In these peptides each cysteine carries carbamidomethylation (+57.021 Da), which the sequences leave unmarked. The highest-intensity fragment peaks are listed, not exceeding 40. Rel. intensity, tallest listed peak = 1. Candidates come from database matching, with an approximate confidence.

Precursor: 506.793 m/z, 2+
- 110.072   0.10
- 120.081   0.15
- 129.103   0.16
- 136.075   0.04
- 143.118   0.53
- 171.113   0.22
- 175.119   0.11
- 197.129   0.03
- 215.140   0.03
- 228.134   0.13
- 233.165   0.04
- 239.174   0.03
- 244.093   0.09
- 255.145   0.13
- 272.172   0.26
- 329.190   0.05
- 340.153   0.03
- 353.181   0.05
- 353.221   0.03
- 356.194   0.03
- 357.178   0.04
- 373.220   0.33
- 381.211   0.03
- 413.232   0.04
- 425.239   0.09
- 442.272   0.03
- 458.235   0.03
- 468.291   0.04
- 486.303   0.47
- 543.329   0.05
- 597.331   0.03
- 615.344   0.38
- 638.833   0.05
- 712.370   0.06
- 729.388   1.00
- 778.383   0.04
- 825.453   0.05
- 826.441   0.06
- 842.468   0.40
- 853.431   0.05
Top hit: GLLNELTPR
Confidence: high, 99%
Alternative assignments: none close
Mods: none; Theoretical neutral mass: 1011.5713 Da; Intensity explained: 80%; Backbone bonds with an ion: 7 of 8; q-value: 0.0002; Neutral mass: 1011.571 Da; Order not shown by the fragments: G1-L2
Fragment annotation: 729.39 y6+, 143.12 a2+, 486.30 y4+, 842.47 y7+, 615.34 y5+, 373.22 y3+, 272.17 y2+, 171.11 b2+, 228.13 int. LN, 255.15 y2-NH3+, 175.12 y1+, 244.09 int. NE, 712.37 y6-NH3+, 825.45 y7-NH3+, 413.23 y7-NH3++, 468.29 y4-H2O+, 357.18 int. LNE, 381.21 b4-NH3+, 356.19 y3-NH3+, 197.13 int. LT-H2O, 215.14 int. LT, 597.33 y5-H2O+

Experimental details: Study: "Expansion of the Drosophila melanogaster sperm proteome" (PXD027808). Species: Drosophila melanogaster. Conditions of this sample: strain: w1118; material: sperm from seminal vesicles; time: 7 days old; medium: cornmeal medium. Protease for the digest: trypsin. Instrument used: Q Exactive.